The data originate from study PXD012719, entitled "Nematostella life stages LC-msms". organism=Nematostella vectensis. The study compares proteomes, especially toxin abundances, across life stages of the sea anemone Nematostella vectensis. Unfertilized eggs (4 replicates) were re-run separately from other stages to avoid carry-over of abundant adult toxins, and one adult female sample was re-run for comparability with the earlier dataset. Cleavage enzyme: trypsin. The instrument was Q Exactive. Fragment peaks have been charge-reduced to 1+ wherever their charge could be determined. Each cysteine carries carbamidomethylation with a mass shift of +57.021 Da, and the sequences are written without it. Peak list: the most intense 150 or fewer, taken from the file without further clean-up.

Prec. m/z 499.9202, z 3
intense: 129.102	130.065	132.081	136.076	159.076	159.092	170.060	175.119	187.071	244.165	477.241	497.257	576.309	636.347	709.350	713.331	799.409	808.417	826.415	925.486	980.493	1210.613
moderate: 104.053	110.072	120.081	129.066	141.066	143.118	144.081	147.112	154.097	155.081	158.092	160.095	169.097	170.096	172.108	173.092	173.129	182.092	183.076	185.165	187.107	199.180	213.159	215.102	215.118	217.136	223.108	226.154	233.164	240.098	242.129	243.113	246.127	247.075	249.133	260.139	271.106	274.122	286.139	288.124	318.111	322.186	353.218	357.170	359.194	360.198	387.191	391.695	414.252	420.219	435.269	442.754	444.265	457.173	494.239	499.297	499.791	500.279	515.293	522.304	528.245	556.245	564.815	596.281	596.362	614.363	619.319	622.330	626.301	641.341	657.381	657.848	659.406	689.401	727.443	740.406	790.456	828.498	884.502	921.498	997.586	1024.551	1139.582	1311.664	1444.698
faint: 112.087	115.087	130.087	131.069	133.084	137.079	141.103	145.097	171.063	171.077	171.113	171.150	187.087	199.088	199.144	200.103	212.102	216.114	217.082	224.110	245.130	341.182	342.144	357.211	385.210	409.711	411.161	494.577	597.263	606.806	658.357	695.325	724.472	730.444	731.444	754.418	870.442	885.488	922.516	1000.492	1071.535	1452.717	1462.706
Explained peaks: 175.119 is y1 | 360.198 is y3 | 497.257 is y4 | 249.133 is y4 2+ | 626.301 is y5 | 713.331 is y6 | 357.170 is y6 2+ | 826.415 is y7 | 925.486 is y8 | 1024.551 is y9 | 1139.582 is y10 | 1210.613 is y11 | 1311.664 is y12 | 158.092 is y1-NH3 | 695.325 is y6-H2O | 260.139 is a2 | 494.239 is p-NH3 3+ | 286.139 is internal-ADV | 385.210 is internal-ADVV | 411.161 is internal-SEHG | 110.072 is immonium H | 112.087 is immonium R-NH3 | 159.092 is immonium W | 160.095 is immonium W iso1 | 494.577 is p-NH3 3+ iso1
Likeliest peptide: WTADVVLSEHGQR
Probability correct: 99%
PTMs: none
Mass error: +1.1 ppm
Order taken from the database: G11-Q12